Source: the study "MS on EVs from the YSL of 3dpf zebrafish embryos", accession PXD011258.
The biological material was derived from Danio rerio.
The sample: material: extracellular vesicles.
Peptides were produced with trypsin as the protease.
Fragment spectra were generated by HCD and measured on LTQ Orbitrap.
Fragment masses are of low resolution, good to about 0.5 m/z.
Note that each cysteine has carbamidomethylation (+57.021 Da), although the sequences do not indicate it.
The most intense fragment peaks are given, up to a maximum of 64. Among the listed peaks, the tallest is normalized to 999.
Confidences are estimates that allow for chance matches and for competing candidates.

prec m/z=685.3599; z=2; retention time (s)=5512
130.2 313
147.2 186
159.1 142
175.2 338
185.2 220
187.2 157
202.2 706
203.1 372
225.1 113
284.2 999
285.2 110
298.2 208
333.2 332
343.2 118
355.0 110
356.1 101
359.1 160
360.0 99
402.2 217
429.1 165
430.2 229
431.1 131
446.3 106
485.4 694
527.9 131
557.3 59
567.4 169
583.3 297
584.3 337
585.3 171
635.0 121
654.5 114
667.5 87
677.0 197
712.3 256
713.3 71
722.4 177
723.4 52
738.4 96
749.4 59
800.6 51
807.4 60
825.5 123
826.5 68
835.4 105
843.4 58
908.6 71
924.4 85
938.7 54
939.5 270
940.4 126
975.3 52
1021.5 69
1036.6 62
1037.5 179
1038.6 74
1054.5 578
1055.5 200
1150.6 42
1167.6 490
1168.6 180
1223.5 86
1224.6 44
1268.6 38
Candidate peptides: {"TTLDNLEHLWK": "almost certain"}
Mass error: +1.1 ppm | Share of listed intensity explained: 47% | Backbone bonds with an ion: 10 of 10 | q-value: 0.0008 | Protein's organism: Danio rerio | Observed mass: 1368.705 Da | Residues whose order the peaks leave open: none
Peak assignments:
147.2: y1
159.1: imm(W)
175.2: a2
185.2: b2-H2O
298.2: b3-H2O
333.2: y2
431.1: b4
446.3: y3
527.9: y8²⁺
583.3: y4
584.3: y9²⁺
635.0: y10²⁺
712.3: y5
713.3: y5 M+1
807.4: y6-H2O
825.5: y6
826.5: y6 M+1
924.4: b8
939.5: y7
940.4: y7 M+1
1036.6: y8-H2O
1037.5: b9
1038.6: b9 M+1
1054.5: y8
1055.5: y8 M+1
1150.6: y9-NH3
1167.6: y9
1168.6: y9 M+1
1223.5: b10
1224.6: b10 M+1
1268.6: y10